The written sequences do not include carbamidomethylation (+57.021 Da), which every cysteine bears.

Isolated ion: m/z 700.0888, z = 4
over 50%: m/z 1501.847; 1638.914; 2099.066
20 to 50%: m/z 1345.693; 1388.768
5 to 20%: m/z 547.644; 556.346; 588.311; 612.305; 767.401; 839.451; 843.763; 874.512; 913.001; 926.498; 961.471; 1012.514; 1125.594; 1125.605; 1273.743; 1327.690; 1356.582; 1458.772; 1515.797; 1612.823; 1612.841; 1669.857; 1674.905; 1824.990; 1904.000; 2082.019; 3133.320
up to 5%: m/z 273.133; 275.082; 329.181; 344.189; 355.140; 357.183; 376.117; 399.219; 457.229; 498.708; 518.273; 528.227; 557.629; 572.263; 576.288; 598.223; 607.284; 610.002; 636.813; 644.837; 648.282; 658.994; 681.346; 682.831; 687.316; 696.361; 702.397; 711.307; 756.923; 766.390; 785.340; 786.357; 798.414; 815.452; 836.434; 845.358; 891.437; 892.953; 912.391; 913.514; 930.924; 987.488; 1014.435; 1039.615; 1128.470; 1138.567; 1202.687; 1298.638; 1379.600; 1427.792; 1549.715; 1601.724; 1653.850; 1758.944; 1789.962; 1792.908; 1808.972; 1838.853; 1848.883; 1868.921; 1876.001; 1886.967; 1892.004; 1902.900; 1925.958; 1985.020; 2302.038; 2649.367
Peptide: NWRDPDQTDGPGLGYLSSHIANVER
Chance of being right: 99%
Chemical formula: C120H181N37O41; Calculated monoisotopic mass: 2796.3216 Da; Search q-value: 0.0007; From protein: Gelsolin (Gsn, P13020); Location: 393-417; Protein's organism: Mus musculus; Neutral mass: 2796.326 Da
Fragment assignments: 273.133 a2, 457.229 b3, 498.708 b8-NH3++, 572.263 b4, 588.311 y5, 644.837 y11++, 798.414 y15-NH3++, 892.953 y17++, 912.391 b7, 1012.514 y9, 1125.605 y10, 1128.470 b9, 1327.690 y12-H2O, 1345.693 y12, 1458.772 y13, 1515.797 y14, 1612.841 y15, 1669.857 y16, 1868.921 y18-NH3

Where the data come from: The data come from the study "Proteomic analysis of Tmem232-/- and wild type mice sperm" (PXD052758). The biological material was derived from Mus musculus. Sample details: material: sperm from caudal epididymis; time: 8 weeks old; multiplexed genotypes: Tmem232 knockout and wild type. The peptides come from proteins digested with trypsin. The instrument in this experiment was timsTOF Pro. The software merged each recognised isotope cluster into one peak at charge 1.